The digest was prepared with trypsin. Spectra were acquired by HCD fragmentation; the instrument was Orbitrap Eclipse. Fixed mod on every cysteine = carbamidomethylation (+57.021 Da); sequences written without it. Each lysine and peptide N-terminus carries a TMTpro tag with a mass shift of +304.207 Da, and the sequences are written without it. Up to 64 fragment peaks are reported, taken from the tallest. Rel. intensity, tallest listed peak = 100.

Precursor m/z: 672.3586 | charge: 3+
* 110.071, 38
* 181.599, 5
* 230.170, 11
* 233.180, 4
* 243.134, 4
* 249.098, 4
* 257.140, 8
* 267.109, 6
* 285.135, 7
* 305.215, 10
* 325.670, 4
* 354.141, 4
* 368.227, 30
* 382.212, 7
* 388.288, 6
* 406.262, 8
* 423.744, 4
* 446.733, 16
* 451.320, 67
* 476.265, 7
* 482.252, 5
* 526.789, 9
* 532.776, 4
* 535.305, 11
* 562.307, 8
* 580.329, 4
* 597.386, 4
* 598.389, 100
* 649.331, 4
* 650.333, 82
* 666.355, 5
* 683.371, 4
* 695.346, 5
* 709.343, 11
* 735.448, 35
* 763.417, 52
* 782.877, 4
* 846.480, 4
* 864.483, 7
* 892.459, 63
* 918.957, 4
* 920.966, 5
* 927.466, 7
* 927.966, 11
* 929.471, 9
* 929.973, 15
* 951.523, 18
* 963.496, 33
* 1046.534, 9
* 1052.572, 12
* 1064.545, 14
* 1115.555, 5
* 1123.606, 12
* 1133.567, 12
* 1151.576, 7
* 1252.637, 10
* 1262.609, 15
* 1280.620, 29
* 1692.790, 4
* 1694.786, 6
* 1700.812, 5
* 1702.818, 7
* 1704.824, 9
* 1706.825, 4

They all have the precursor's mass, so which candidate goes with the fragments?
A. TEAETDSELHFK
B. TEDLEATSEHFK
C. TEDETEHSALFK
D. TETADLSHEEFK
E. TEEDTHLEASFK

Which one? B, TEDLEATSEHFK. b and y ions matched: 9 for A, 23 for B, 8 for C, 6 for D and 6 for E.

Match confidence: confident, 99%
Peak identities:
598.389: y2+
650.333: b3+
451.320: y1+
892.459: b5+
763.417: b4+
110.071: immonium H
735.448: y3+
963.496: b6+
368.227: y3++
1280.620: b9+
951.523: y5+
1262.609: b9-H2O+
1064.545: b7+
1052.572: y6+
1123.606: y7+
1133.567: b8-H2O+
709.343: b10++
535.305: b2+
305.215: tag ion
526.789: y6++
1046.534: b7-H2O+
562.307: y7++
406.262: b1+
257.140: internal HF-CO
1151.576: b8+
285.135: internal HF
864.483: y4+
476.265: y5++
267.109: internal EH
666.355: p-H2O+++
249.098: internal EH-H2O
683.371: y9++
354.141: internal SEH
782.877: b11++
846.480: y4-H2O+
243.134: internal LE
423.744: y4-H2O++